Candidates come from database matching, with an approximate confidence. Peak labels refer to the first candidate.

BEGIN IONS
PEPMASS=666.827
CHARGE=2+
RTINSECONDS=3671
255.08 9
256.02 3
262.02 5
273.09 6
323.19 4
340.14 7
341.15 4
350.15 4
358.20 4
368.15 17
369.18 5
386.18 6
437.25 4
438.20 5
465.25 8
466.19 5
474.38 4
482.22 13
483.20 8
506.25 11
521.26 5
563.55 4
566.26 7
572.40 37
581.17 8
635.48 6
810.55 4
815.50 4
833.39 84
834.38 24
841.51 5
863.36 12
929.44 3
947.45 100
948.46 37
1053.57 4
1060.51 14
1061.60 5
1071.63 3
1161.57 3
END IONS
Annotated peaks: 255.08 b3-H2O, 262.02 y2, 273.09 b3, 368.15 b4-H2O, 386.18 b4, 465.25 y8-H2O^2, 474.38 y8^2, 482.22 b5-H2O, 506.25 y4, 572.40 y10-H2O^2, 581.17 y10^2, 635.48 y5, 815.50 y7-H2O, 833.39 y7, 834.38 y7 isotope, 929.44 y8-H2O, 947.45 y8, 948.46 y8 isotope, 1053.57 b10-H2O, 1060.51 y9, 1061.60 y9 isotope, 1071.63 b10, 1161.57 y10
Peptide candidates: {"GNTINPTEMIDK": "99%"}
Modifications: none; Calculated mass: 1331.6391 Da; Protein: Leucine--tRNA ligase (leuS, Q5ZZP0); Residues: 534-545; Species: Mesomycoplasma hyopneumoniae; Measured neutral mass: 1331.639 Da; Order taken from the database: G1-N2, P6-T7, M9-I10, D11-K12

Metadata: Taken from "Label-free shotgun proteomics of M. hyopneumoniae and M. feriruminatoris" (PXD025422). The study's record names Mesomycoplasma hyopneumoniae 232 and Mycoplasma feriruminatoris. Whole-proteome label-free shotgun comparison of a slow-growing mycoplasma (M. hyopneumoniae) and a fast-growing one (M. feriruminatoris) to study proteome features linked to growth rate. Cells of each species were grown in their own medium, lysed with urea or SDS buffer, with two biological replicates per condition and species. Conditions of this sample: strain: 232; material: cells; medium: Hayflick medium without glucose with 0.5% sodium pyruvate; time: 48 h growth. Peptides were generated by digestion with trypsin. Fragmentation was carried out by CID, with LTQ Orbitrap Velos as the instrument. Fragment tolerance: 0.5 m/z.